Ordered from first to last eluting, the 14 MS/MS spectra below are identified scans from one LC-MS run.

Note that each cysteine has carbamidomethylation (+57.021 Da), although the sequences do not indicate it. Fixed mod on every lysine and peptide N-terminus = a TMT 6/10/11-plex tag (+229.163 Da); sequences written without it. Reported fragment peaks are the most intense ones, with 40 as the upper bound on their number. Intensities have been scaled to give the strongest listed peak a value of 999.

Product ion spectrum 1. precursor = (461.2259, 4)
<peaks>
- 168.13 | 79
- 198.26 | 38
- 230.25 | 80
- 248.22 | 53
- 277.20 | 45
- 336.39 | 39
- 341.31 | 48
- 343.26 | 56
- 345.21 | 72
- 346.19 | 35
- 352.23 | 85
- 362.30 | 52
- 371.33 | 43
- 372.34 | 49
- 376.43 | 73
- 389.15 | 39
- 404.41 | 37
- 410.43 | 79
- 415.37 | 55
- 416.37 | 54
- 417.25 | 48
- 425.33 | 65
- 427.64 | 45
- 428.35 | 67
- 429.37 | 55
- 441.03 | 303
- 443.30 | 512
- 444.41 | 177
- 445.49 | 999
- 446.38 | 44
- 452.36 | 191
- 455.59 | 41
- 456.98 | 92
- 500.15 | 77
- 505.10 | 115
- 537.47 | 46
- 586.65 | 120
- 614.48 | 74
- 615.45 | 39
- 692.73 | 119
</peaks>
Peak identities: {"y3^2+ +HM(+15.99)R": 230.25, "b1 +D": 345.21, "b4 +VLG": 614.48, "b6^2+ +HE": 441.03, "b7^2+ +Q": 505.10, "b8^2+ +Y": 586.65, "b10^2+ +PD": 692.73, "parent-18^4+": 456.98, "b4 isotope": 615.45}
Best candidate: DVLGHEQYPDHM(+15.99)R
Est. probability: 0.99
Other possibilities: -
Share of listed intensity explained: 23%
Cleavages seen: 6 of 12

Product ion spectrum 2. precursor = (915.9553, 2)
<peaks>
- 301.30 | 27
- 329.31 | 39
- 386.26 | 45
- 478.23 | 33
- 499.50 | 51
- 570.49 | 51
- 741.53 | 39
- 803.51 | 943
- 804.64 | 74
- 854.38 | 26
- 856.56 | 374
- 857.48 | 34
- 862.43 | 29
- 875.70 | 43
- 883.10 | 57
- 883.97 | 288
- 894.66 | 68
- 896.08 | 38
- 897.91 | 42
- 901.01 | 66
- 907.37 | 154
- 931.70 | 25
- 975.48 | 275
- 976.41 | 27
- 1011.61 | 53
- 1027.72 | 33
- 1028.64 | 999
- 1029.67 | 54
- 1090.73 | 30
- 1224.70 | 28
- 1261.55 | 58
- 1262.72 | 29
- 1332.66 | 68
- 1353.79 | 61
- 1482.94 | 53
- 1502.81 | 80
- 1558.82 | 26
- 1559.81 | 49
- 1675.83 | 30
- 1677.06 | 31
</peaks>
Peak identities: {"y4": 478.23, "y7 +PVE": 803.51, "y9 +GD": 975.48, "y12 +GND": 1261.55, "y13 +A": 1332.66, "y15 +GL": 1502.81, "b1 +V": 329.31, "b2 +G": 386.26, "b3 +L": 499.50, "b4 +A": 570.49, "b6 +GN": 741.53, "b7 +D": 856.56, "b9 +GD": 1028.64, "b11 +PV": 1224.70, "b12 +E": 1353.79, "b13 +E": 1482.94, "b9-17": 1011.61, "a1": 301.30, "parent-18^2+": 907.37, "y7 isotope": 804.64, "b7 isotope": 857.48, "y9 isotope": 976.41, "b9 isotope": 1029.67, "y12 isotope": 1262.72}
Best candidate: VGLAGNDGDPVEESSR
Est. probability: 0.99
Other possibilities: -
Share of listed intensity explained: 81%
Cleavages seen: 10 of 15

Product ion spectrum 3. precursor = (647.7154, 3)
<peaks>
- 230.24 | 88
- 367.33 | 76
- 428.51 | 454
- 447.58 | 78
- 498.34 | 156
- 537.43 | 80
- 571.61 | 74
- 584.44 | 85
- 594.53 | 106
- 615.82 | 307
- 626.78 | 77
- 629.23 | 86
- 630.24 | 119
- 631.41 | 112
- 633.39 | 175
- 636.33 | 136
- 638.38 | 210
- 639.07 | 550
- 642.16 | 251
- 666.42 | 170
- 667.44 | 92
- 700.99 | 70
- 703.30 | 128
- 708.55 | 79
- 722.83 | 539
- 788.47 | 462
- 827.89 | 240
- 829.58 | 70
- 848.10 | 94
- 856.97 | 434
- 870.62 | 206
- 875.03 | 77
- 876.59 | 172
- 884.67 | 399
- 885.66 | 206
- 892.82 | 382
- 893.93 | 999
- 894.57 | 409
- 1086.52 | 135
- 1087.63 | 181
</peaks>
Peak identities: {"y4": 498.34, "y5^2+ +K": 428.51, "y9^2+": 703.30, "b1 +H": 367.33, "b3 +GI": 537.43, "b4 +E": 666.42, "b5 +Y": 829.58, "b7 +QE": 1086.52, "b8^2+ +K": 722.83, "b10^2+ +PL": 827.89, "b11-18^2+": 875.03, "y8^2+ or a4": 638.38, "b4 isotope": 667.44}
Best candidate: HGIEYQEKPLLR
Est. probability: 0.99
Other possibilities: -
Share of listed intensity explained: 28%
Cleavages seen: 7 of 11

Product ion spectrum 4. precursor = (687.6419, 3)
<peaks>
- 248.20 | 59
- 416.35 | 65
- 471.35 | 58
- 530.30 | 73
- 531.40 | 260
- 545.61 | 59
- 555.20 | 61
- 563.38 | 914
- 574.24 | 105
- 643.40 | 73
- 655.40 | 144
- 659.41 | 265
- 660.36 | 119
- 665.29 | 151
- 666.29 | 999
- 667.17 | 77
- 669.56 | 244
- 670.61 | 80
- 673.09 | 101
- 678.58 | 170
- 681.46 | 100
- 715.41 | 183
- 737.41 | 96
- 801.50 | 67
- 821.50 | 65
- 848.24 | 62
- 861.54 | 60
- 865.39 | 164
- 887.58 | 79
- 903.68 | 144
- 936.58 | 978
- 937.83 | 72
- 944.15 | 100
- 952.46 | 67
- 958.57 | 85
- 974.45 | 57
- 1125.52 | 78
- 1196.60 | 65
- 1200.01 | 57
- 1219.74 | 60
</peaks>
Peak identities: {"y5": 737.41, "y6 +Q": 865.39, "y8 +PY": 1125.52, "y8^2+": 563.38, "b2 +NW": 530.30, "b5 +YAG": 821.50, "b6 +D": 936.58, "b8 +PY": 1196.60, "b13^2+": 944.15, "a3": 665.29}
Best candidate: NWYAGDPYQM(+15.99)YHDR
Est. probability: 0.90
Other possibilities: -
Share of listed intensity explained: 40%
Cleavages seen: 6 of 13

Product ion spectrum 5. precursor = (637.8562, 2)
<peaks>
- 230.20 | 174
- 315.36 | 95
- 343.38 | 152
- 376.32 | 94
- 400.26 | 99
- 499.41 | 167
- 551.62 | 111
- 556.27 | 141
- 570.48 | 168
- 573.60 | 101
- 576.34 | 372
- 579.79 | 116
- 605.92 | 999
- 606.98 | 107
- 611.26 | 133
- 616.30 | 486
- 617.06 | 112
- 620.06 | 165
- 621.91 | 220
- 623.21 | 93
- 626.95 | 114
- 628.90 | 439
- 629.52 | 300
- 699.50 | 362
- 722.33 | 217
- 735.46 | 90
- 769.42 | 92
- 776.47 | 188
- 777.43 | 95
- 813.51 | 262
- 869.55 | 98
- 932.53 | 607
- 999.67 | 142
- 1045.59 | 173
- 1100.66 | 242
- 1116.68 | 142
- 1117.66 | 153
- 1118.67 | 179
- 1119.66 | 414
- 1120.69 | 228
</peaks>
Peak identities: {"y4": 576.34, "y6 +AE": 776.47, "y8 +GV": 932.53, "b1 +L": 343.38, "b2 +G": 400.26, "b3 +V": 499.41, "b4 +A": 570.48, "b5 +E": 699.50, "b6 +N": 813.51, "b7 +W": 999.67, "b8 +T": 1100.66, "a1": 315.36, "parent-18^2+": 628.90, "y6 isotope": 777.43}
Best candidate: LGVAENWTR
Est. probability: 0.99
Other possibilities: -
Share of listed intensity explained: 39%
Cleavages seen: 8 of 8

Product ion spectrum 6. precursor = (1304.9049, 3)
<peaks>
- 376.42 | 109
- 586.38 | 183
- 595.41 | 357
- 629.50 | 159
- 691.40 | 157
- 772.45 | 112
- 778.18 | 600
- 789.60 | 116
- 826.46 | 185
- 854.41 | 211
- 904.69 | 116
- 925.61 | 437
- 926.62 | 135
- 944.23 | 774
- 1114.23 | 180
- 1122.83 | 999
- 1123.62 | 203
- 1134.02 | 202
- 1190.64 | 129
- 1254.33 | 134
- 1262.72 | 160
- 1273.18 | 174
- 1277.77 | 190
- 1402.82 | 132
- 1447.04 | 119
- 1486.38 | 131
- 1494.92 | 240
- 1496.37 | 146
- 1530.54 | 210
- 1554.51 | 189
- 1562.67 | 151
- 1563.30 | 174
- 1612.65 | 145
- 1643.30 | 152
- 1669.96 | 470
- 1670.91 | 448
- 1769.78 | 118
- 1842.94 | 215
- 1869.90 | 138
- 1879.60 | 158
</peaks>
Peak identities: {"y1 +K": 376.42, "y4 +PGV": 629.50, "y5 +C": 789.60, "y6 +D": 904.69, "y8^2+ +ER": 595.41, "y14^2+": 944.23, "y22^2+": 1402.82, "y24^2+ +PS": 1494.92, "y25^2+ +A": 1530.54, "b4": 691.40, "b5 +Y": 854.41, "b6 +A": 925.61, "b25^2+": 1562.67, "y5-17": 772.45, "y14-17": 1869.90, "b9-18": 1277.77, "b24-18^2+": 1496.37, "y11^2+ or b11^2+": 778.18, "y18^2+ or b18^2+": 1122.83, "y12 or b12": 1669.96, "b6 isotope": 926.62}
Best candidate: TSLCYAPSWVCDGANDCGDYSDERDCPGVK
Est. probability: 0.90
Other possibilities: -
Share of listed intensity explained: 64%
Cleavages seen: 10 of 29

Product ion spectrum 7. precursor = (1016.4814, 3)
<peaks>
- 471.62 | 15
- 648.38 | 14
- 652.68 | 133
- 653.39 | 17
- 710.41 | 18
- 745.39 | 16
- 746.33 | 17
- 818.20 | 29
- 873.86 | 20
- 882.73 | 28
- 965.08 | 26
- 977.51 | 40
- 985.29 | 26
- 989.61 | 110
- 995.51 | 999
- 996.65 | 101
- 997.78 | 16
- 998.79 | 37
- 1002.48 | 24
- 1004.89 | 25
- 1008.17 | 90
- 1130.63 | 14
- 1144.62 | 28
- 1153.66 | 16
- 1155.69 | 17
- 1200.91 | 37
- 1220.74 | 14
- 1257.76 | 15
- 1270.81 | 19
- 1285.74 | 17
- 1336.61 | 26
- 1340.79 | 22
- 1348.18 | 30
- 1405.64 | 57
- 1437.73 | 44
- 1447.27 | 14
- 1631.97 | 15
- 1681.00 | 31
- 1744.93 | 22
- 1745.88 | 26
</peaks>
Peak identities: {"y8": 977.51, "y11^2+ +IGR": 652.68, "y14^2+ +SED": 818.20, "y15^2+ +E": 882.73, "y20^2+": 1200.91, "y23^2+ +SAI": 1336.61, "b4": 648.38, "b13": 1744.93, "y15-18": 1745.88}
Best candidate: M(+15.99)SAIIFTCDESEDIGRPQVFSEDR
Est. probability: 0.90
Other possibilities: -
Share of listed intensity explained: 16%
Cleavages seen: 6 of 23

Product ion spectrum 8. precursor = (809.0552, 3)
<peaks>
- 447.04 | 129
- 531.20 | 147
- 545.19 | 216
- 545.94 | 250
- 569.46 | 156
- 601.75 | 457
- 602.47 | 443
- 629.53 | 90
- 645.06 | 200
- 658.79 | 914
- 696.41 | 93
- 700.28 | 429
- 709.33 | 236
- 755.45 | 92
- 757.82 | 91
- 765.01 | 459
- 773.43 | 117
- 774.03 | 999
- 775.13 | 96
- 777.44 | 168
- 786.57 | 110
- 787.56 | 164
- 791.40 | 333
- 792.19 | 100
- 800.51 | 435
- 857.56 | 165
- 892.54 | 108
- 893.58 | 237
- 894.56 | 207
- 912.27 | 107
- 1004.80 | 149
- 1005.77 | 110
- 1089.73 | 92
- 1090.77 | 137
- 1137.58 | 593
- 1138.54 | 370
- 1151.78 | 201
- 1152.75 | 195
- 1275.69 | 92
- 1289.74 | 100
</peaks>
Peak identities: {"y11": 1137.58, "y11^2+": 569.46, "b5": 786.57, "b6 +A": 857.56, "b8 +FF": 1151.78, "b9^2+ +H": 645.06, "b13^2+": 912.27, "b16^2+ or b7": 1004.80, "y11 isotope": 1138.54}
Best candidate: EQTVVAFFHPYCNAGGGGER
Est. probability: 0.90
Other possibilities: -
Share of listed intensity explained: 21%
Cleavages seen: 5 of 19

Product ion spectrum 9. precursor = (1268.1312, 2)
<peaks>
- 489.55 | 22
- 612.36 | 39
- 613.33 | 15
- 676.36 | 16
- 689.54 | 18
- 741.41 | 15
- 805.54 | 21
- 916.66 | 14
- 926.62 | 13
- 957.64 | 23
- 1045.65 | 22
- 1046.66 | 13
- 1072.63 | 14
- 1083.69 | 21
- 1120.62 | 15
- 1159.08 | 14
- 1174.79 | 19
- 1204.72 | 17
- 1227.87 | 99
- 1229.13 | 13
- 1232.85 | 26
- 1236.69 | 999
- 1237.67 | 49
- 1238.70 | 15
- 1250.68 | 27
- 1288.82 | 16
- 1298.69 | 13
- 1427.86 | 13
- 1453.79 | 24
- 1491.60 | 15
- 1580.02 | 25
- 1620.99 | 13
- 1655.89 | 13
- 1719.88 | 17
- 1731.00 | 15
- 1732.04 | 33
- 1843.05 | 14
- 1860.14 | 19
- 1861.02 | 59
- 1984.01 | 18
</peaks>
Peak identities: {"y2 +LK": 489.55, "y4 +AE": 689.54, "y6 +VQ": 916.66, "y7 +E": 1045.65, "y8 +E": 1174.79, "b5": 805.54, "y7 isotope": 1046.66}
Best candidate: M(+15.99)SPDEGQEELEEVQAELK
Est. probability: 0.90
Other possibilities: -
Share of listed intensity explained: 7%
Cleavages seen: 6 of 17

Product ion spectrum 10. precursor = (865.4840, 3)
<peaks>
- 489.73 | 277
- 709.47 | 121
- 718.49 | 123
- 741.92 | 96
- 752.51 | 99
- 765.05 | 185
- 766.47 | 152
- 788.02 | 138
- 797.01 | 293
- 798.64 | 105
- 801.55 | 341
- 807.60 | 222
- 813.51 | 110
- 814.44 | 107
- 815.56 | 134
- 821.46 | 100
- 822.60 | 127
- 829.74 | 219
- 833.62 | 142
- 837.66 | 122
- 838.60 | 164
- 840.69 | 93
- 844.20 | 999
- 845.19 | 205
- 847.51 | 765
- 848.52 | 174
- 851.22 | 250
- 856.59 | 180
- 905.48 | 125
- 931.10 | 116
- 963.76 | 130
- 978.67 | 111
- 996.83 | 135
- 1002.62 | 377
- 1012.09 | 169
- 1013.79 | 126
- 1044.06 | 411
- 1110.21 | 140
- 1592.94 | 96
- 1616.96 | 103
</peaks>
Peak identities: {"y3 +WFK": 709.47, "y5 +PV": 905.48, "y6 +P": 1002.62, "y11": 1616.96, "b4": 978.67, "b4^2+": 489.73, "b9": 1592.94, "b9^2+": 797.01, "b14^2+": 1110.21, "b9-18^2+": 788.02}
Best candidate: EFKDPLM(+15.99)QEPPVWFK
Est. probability: 0.90
Other possibilities: -
Share of listed intensity explained: 22%
Cleavages seen: 5 of 14

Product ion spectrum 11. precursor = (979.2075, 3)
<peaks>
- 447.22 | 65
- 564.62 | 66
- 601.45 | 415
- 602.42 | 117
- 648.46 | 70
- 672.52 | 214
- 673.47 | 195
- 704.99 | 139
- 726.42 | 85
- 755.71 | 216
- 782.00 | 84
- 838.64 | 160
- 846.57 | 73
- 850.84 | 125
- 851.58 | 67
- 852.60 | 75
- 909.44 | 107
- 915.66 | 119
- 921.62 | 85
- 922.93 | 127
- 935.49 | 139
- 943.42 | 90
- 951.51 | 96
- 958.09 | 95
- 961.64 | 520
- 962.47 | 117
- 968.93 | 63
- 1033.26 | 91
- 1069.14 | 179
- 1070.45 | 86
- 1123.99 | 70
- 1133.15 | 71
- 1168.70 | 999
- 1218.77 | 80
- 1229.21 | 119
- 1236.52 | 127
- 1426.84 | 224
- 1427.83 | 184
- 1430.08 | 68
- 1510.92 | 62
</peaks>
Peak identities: {"y4": 601.45, "y5 +A": 672.52, "y13^2+": 755.71, "b12": 1426.84, "y15-18^2+": 846.57, "b12-18^2+": 704.99, "b14-18^2+": 782.00, "b23-18^2+": 1236.52, "b12 isotope": 1427.83}
Best candidate: GEVSAPDLEVSLPGVEVDIQAPGAK
Est. probability: 0.90
Other possibilities: -
Share of listed intensity explained: 28%
Cleavages seen: 3 of 24

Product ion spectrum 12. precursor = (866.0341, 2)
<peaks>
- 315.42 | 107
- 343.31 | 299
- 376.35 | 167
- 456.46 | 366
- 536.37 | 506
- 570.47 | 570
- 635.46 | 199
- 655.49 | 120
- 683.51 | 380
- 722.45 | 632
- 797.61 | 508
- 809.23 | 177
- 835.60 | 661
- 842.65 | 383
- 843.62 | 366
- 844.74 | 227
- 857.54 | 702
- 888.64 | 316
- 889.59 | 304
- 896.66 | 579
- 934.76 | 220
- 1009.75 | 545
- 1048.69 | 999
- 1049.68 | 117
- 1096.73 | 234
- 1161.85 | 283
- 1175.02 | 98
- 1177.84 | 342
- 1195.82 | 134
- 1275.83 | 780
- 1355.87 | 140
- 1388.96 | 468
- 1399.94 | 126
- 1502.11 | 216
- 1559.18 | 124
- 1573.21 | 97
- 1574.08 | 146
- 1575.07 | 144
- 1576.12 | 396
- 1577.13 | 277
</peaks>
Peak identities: {"y1 +K": 376.35, "y2 +C": 536.37, "y3 +V": 635.46, "y4 +S": 722.45, "y5 +L": 835.60, "y6 +V": 934.76, "y7 +N": 1048.69, "y8 +I": 1161.85, "y9 +N": 1275.83, "y10 +I": 1388.96, "b1 +L": 343.31, "b2 +I": 456.46, "b3 +N": 570.47, "b4 +I": 683.51, "b5 +N": 797.61, "b6 +V": 896.66, "b7 +L": 1009.75, "b8 +S": 1096.73, "b9 +V": 1195.82, "b10 +C": 1355.87, "b9-18": 1177.84, "a1": 315.42, "a4": 655.49, "y7 isotope": 1049.68}
Best candidate: LININVLSVCK
Est. probability: 0.99
Other possibilities: -
Share of listed intensity explained: 70%
Cleavages seen: 10 of 10

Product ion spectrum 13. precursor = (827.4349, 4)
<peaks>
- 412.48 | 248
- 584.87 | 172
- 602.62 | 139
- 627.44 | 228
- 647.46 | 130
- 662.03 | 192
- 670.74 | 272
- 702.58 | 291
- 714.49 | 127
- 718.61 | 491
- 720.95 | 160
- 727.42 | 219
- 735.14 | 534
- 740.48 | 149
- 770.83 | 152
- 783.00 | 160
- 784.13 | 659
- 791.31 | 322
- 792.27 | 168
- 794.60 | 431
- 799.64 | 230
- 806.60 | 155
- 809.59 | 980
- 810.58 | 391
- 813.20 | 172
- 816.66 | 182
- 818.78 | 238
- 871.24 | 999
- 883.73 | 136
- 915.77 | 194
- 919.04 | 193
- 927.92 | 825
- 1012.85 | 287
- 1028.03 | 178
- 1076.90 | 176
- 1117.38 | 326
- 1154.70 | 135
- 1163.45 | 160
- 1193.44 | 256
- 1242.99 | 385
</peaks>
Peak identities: {"y5^2+": 412.48, "y11^2+": 740.48, "y12^2+ +T": 791.31, "y13^2+ +C": 871.24, "y14^2+ +I": 927.92, "b12^2+": 784.13, "b19^2+": 1193.44, "b20^2+ +V": 1242.99, "b16^2+ or y16^2+": 1028.03}
Best candidate: FYIQGGDWGSLICTNIAQMVPNHVK
Est. probability: 0.90
Other possibilities: -
Share of listed intensity explained: 34%
Cleavages seen: 6 of 24

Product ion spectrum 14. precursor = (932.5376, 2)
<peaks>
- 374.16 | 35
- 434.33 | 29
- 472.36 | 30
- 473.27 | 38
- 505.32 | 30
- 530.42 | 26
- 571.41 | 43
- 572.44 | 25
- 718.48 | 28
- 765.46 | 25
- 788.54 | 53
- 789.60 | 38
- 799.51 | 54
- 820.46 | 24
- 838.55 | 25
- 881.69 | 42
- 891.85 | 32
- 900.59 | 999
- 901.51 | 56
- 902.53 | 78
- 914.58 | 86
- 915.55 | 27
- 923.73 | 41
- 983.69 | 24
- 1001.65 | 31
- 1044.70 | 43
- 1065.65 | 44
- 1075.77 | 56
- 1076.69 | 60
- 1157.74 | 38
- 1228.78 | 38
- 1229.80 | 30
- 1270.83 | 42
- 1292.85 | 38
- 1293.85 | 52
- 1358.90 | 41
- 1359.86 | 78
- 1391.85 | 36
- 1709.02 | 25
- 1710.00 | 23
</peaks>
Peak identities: {"y6": 983.69, "y8 +FY": 1293.85, "b2 +EL": 472.36, "b3 +V": 571.41, "b4 +F": 718.48, "b5 +Y": 881.69, "b6 +Y": 1044.70, "b7 +L": 1157.74, "b8 +I": 1270.83, "parent-18^2+": 923.73}
Best candidate: ELVFYYLIM(+15.99)AK
Est. probability: 0.90
Other possibilities: -
Share of listed intensity explained: 15%
Cleavages seen: 7 of 10

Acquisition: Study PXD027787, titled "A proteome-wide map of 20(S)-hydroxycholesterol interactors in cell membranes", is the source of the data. Organism: Mus musculus. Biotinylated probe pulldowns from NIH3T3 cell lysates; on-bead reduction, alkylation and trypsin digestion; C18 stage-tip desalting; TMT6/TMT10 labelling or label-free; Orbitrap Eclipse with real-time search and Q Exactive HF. The sample: strain: NIH3T3; material: cell lysate; extract: biotinylated 20(S)-hydroxycholesterol probe pulldown; method: TMT10plex labelling, real-time search. Digestion protease: trypsin. How were the ions fragmented? By CID. Fragment masses are of low resolution, good to about 0.5 m/z.